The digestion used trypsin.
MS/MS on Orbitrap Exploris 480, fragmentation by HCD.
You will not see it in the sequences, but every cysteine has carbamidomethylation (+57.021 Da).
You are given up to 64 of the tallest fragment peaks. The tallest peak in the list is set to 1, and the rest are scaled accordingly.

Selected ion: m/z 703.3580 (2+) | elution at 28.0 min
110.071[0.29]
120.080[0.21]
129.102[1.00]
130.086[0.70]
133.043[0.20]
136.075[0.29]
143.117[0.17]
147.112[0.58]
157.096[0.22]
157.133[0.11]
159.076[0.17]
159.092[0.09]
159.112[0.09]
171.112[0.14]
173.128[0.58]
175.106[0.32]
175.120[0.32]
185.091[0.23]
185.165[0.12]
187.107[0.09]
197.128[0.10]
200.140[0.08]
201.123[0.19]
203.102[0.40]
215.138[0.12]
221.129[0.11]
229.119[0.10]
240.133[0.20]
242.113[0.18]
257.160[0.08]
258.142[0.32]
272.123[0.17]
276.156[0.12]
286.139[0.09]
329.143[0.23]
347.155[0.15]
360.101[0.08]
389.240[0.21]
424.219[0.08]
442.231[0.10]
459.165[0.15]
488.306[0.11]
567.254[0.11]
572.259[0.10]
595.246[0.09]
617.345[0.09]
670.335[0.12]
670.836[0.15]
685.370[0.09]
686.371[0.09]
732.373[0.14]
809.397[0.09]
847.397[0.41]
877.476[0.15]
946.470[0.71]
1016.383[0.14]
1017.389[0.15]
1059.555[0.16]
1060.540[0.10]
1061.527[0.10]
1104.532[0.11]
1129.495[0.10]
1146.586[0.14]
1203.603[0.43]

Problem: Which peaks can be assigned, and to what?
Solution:
- y1 +K, 147.112
- y2 +E, 276.156
- y3 +L, 389.240
- y4 +V, 488.306
- y5 +E, 617.345
- y6 +D, 732.373
- y7 +D, 847.397
- y8 +V, 946.470
- y9 +I, 1059.555
- y10 +S, 1146.586
- y11 +G, 1203.603
- b2 +TT, 203.102
- b4 +GS, 347.155
- y1-H2O, 129.102
- y1-NH3, 130.086
- y2-H2O, 258.142
- b2-H2O, 185.091
- b3-H2O, 242.113
- b4-H2O, 329.143
- b5-H2O, 442.231
- a2, 175.106
- internal-TG, 159.076
- internal-SI-CO, 173.128
- internal-SI, 201.123
- internal-EV, 229.119
- internal-DDE, 360.101

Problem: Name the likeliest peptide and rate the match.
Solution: TTGSIVDDEVLEK - almost certain

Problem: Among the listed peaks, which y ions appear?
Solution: y1, y2, y3, y4, y5, y6, y7, y8, y9, y10 and y11.

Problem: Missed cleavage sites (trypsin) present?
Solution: No missed sites.

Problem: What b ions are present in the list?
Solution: b2 and b4.